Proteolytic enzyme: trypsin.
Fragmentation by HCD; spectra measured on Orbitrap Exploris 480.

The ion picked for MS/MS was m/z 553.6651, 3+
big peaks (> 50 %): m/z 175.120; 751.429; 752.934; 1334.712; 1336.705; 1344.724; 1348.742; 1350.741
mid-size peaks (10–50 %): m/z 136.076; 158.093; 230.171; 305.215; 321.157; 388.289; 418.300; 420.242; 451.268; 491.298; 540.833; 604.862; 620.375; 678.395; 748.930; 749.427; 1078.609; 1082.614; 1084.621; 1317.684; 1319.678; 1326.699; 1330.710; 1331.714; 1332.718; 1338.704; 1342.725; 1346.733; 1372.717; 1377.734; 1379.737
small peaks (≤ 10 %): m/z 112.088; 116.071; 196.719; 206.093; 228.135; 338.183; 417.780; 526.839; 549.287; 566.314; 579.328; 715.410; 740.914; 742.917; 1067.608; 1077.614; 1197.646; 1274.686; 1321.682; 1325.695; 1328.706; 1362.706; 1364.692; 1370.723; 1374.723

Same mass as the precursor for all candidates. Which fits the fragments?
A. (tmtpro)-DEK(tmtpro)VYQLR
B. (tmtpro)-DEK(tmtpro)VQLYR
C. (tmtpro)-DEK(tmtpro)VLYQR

The answer is B.

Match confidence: confident
Peak labels: imm(R-17) = 112.088 | imm(Y) = 136.076 | y1-17 = 158.093 | y1 = 175.120 | intact tag = 305.215 | y2-17 = 321.157 | y2 = 338.183 | b1 = 420.242 | y3 = 451.268 | b3^2 = 491.298 | b4^2 = 540.833 | b2 = 549.287 | y4 = 579.328 | b5^2 = 604.862 | y7^2 = 620.375 | y5 = 678.395